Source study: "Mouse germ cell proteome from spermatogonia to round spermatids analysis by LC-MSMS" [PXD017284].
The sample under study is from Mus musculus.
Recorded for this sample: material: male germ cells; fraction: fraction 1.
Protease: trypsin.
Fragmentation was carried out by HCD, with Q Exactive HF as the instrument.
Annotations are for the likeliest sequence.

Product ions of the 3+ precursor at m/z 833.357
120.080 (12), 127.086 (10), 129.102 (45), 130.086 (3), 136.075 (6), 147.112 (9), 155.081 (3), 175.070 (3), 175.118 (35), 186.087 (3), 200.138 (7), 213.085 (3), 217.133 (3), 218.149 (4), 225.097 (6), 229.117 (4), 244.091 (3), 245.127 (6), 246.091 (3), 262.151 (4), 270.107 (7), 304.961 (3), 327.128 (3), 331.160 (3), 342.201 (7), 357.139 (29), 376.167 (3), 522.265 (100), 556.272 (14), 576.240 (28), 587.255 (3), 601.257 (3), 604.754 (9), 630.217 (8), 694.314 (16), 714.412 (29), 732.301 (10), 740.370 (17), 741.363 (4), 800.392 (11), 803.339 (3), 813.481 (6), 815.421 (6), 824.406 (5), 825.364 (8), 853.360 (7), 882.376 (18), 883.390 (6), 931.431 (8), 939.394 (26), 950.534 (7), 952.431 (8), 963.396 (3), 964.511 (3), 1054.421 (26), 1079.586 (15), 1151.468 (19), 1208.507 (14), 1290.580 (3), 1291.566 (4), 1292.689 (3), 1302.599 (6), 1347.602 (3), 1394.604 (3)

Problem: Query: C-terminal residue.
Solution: R, that is, arginine.

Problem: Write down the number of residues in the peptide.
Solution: 25 residues.

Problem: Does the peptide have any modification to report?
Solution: Yes (deamidation on N16).

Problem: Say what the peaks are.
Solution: 175.118 (y1) | 262.151 (y2) | 522.265 (y4) | 694.314 (y6) | 825.364 (y7) | 882.376 (y8) | 939.394 (y9) | 1054.421 (y10) | 1151.468 (y11) | 576.240 (y11^2) | 1208.507 (y12) | 604.754 (y12^2) | 200.138 (b2) | 556.272 (b6) | 800.392 (b8) | 931.431 (b9) | 1290.580 (b13) | 1347.602 (b14) | 245.127 (y2-NH3) | 732.301 (y15-NH3^2) | 963.396 (y19-NH3^2) | 127.086 (internal PG-CO) | 155.081 (internal PG) | 175.070 (internal SS) | 186.087 (internal GQ) | 213.085 (internal DP) | 246.091 (internal GGM) | 270.107 (internal GPN(deam)) | 327.128 (internal GPN(deam)G) | 357.139 (internal PGSD) | 376.167 (internal PFM) | 601.257 (internal PGSDPF) | 120.080 (F immonium) | 136.075 (Y immonium)

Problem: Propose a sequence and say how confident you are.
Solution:
- KAPGSDPFMSSGQGPN(deam)GGMGDPYSR, almost certain, 99%

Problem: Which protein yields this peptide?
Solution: AT-rich interactive domain-containing protein 1A (Arid1a, A2BH40), residues 1239 to 1263.

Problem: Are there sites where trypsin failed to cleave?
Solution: 1: after K1.

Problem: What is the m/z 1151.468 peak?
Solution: m/z 1151.468 is identified as y11, representing the last 11 residues (PNGGMGDPYSR), charge 1+.

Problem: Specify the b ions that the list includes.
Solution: b2, b6, b8, b9, b13 and b14.